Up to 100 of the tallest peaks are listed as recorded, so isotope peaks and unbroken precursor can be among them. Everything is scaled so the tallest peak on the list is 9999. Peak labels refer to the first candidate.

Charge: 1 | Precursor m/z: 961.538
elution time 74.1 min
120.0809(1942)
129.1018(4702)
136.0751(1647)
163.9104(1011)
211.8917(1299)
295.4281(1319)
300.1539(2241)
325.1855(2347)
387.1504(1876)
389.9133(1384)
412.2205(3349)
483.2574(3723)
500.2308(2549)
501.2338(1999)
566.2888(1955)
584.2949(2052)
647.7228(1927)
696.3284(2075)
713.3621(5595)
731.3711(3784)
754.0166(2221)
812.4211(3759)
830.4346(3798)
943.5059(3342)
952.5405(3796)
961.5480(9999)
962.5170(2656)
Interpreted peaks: b4 = 412.2205; b5 +A = 483.2574; b6 +T = 584.2949; b7 +F = 731.3711; b8 +V = 830.4346; b6-H2O = 566.2888; b7-H2O = 713.3621; b8-H2O = 812.4211; prec-H2O = 943.5059; int. PNL = 325.1855; imm(F) = 120.0809
Best hit: SPNLATFVL
Assignment confidence: 0.98
Mods: none
Elemental formula: C45H72N10O13
Calculated monoisotopic mass: 960.5280 Da
Matched intensity: 45%
Backbone bonds with an ion: 5 of 8
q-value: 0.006
Protein: ATP-binding cassette sub-family B member 10, mitochondrial (ABCB10, Q9NRK6)
Residues the ladder does not order: S1-L4

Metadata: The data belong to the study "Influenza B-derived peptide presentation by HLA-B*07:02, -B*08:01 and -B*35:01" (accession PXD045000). The sample comes from Homo sapiens. Sample details: strain: C1R.B*07:02; material: B-lymphoblastoid cells; genotype: transfected with HLA-B*07:02; treatment: uninfected; extract: HLA class I peptides immunopurified with W6/32 antibody; fraction: pool 3. No enzymatic digestion preceded the measurement of these peptides. The experiment used Q Exactive as its mass spectrometer.